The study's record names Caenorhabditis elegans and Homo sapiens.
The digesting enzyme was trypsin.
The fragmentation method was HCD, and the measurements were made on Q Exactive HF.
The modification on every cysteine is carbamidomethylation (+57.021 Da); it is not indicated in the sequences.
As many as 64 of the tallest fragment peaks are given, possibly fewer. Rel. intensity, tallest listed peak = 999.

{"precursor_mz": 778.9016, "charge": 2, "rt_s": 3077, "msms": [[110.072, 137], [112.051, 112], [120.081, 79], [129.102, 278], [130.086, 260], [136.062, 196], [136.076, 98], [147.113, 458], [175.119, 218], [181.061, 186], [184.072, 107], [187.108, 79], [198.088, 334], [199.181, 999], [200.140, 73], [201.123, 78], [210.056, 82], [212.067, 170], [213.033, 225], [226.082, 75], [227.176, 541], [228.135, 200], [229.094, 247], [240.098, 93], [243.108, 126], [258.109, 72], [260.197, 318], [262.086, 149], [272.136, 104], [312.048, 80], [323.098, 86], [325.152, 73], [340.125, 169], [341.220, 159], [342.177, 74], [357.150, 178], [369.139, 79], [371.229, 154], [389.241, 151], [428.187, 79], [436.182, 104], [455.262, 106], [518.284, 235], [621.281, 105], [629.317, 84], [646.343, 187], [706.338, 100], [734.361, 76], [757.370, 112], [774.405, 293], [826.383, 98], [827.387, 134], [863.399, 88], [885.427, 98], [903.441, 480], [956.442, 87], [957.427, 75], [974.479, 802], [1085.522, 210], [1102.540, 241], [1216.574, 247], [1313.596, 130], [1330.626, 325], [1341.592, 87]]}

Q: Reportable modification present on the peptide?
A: No, nothing to report.

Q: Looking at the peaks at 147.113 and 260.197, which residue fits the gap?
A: The interval measures 113.084 and matches leucine or isoleucine (L/I), residue mass 113.084.

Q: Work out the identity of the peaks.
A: y1-H2O (129.102), y1-NH3 (130.086), y1 (147.113), a2 (199.181), internal LN-CO (200.140), b2 (227.176), internal LN (228.135), internal NN (229.094), internal EQ-H2O (240.098), internal NQ (243.108), internal EQ (258.109), y2 (260.197), b3 (341.220), internal LNN (342.177), internal NNQ (357.150), y3-H2O (371.229), y3 (389.241), internal NNQA (428.187), b4 (455.262), y4 (518.284), y5-NH3 (629.317), y5 (646.343), y6-NH3 (757.370), y6 (774.405), y7-H2O (885.427), y7 (903.441), y8 (974.479), y9-NH3 (1085.522), y9 (1102.540), y10 (1216.574), y11-NH3 (1313.596), y11 (1330.626)

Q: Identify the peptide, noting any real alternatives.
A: ILNNQAEQQEELK 99%

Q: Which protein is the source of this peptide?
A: Uncharacterized protein (C44H9.5, Q18634, Caenorhabditis elegans), residues 537 to 549.